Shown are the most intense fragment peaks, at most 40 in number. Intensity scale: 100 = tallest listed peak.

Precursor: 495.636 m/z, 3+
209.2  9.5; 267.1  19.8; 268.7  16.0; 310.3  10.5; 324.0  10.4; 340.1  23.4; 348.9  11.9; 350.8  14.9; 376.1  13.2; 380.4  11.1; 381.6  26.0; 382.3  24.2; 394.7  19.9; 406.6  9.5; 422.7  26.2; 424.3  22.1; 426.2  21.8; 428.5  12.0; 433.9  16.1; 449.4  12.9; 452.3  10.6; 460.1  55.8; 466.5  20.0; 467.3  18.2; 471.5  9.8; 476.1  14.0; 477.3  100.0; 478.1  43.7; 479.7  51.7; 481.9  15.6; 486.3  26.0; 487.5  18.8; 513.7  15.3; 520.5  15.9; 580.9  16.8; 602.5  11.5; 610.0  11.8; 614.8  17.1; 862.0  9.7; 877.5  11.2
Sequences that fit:
1. KKIDVLM[+15.9949]LGPQVK [high, 90%]
Molecular formula: C67H121N17O18S | Calculated monoisotopic mass: 1483.8796 Da | Explained intensity: 14% | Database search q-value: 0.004 | Residues whose order the peaks leave open: I3-L6, G9-K13
Interpreted peaks: 479.7 b8(2+), 422.7 b7(2+), 394.7 y7(2+), 614.8 y11(2+)

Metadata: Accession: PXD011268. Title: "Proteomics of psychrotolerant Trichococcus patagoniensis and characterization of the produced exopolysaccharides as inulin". The sample was sourced from Trichococcus patagoniensis. Sample conditions: strain: DSM 18806T; material: cells; treatment: growth at 0 °C; extract: French press lysate, in-gel tryptic digest; fraction: gel slice d. The protease used was trypsin. Instrument used: LTQ Orbitrap. Fragmentation used: CID. Fragment m/z values are accurate only to about 0.5.